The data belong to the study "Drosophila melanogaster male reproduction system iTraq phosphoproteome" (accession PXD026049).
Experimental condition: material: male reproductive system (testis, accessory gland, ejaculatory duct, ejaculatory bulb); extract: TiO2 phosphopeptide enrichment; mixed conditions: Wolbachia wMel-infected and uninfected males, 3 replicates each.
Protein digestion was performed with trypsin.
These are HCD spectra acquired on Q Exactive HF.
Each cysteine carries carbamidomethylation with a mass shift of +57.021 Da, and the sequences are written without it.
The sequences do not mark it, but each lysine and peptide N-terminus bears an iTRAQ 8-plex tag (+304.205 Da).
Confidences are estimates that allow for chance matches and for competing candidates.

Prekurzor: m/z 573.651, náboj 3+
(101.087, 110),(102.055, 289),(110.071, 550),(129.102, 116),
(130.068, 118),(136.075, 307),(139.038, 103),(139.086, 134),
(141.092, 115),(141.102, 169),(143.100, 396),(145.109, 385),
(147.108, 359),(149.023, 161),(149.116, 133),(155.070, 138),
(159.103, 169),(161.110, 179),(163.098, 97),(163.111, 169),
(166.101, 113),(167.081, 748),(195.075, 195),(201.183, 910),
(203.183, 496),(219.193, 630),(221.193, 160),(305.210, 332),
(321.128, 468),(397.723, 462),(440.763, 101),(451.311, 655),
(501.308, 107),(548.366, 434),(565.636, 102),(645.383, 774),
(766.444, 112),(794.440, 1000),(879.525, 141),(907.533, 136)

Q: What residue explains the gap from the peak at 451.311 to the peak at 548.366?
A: A gap of 97.055 fits proline (P), residue mass 97.053.

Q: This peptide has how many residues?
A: 9 residues.

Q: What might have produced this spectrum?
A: RGFEIPS[+79.9663]PK 98%

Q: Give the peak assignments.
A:
| m/z | ion |
|---|---|
| 102.055 | imm. E |
| 305.210 | intact tag |
| 397.723 | b4²⁺ |
| 451.311 | y1 |
| 501.308 | b2-NH3 |
| 548.366 | y2 |
| 766.444 | a4 |
| 794.440 | b4 |

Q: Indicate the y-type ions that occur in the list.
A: y1 and y2.

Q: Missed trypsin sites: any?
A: 1: after R1.

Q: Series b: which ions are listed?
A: b4.

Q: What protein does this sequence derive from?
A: Protein HBS1 (HBS1, Q9W074), residues 184 to 192.